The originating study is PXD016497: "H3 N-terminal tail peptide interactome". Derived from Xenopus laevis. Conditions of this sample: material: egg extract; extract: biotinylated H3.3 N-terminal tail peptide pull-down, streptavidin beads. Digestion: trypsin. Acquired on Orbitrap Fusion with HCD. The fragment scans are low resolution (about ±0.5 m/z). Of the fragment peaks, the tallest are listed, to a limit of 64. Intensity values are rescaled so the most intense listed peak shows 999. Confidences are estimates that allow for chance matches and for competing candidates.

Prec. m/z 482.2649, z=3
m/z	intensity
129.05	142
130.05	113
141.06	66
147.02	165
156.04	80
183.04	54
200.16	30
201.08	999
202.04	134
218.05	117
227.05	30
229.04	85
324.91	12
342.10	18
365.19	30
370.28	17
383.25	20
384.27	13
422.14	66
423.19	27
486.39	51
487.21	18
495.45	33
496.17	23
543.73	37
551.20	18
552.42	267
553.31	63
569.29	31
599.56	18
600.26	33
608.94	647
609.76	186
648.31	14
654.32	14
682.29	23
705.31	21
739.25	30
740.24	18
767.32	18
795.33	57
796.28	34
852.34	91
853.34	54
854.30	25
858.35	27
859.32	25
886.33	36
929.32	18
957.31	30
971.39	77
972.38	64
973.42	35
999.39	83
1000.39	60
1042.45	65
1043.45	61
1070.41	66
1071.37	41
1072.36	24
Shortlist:
1. DILLREGPEGFAK - 99%
Molecular formula: C65H105N17O20; Precursor error: +0.5 ppm; Matched intensity: 56%; Cleavages seen: 8 of 12; Protein: Pyruvate carboxylase (pc.L, A0A974D4L2); Taxon: Xenopus laevis
Fragment ions: y1-H2O at 129.05; y1 at 147.02; y3^2 at 183.04; y2-H2O at 200.16; a2 at 201.08; y2 at 218.05; b2 at 229.04; b3 at 342.10; y3 at 365.19; y4 at 422.14; y10^2 at 552.42; y11^2 at 608.94; y6 at 648.31; y7 at 705.31